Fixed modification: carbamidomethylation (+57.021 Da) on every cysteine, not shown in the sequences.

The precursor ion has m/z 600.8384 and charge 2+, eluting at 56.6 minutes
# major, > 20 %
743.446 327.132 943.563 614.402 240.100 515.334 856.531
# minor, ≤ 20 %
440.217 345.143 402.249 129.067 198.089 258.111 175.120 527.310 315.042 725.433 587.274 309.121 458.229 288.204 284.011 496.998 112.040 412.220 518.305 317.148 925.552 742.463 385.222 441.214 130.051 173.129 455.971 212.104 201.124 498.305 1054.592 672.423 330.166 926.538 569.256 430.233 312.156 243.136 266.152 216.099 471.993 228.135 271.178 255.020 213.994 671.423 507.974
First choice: [Acetyl]-SQSIEVLNLR, very high
Molecular formula: C51H89N15O18
Share of listed intensity explained: 87%
Cleavages seen: 9 of 9
Protein's organism: Homo sapiens
Precursor neutral mass: 1199.662 Da
Order not shown by the fragments: none
Explained peaks: y1 at 175.120, y2 at 288.204, y3 at 402.249, y4 at 515.334, y5 at 614.402, y6 at 743.446, y7 at 856.531, y8 at 943.563, b1 at 130.051, b2 at 258.111, b3 at 345.143, b4 at 458.229, b5 at 587.274, y2-NH3 at 271.178, y3-NH3 at 385.222, y4-NH3 at 498.305, y6-H2O at 725.433, y8-H2O at 925.552, y8-NH3 at 926.538, y9-NH3 at 1054.592, y9-H2O(2+) at 527.310, b2-H2O at 240.100, b3-H2O at 327.132, b4-H2O at 440.217, b5-H2O at 569.256, a3 at 317.148, a4 at 430.233, SI-CO internal at 173.129, QS-H2O internal at 198.089, SI internal at 201.124, QS internal at 216.099, LN internal at 228.135, IE internal at 243.136, SIE-H2O internal at 312.156, SIE internal at 330.166

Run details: Sample origin: Homo sapiens. The method of fragmentation was HCD.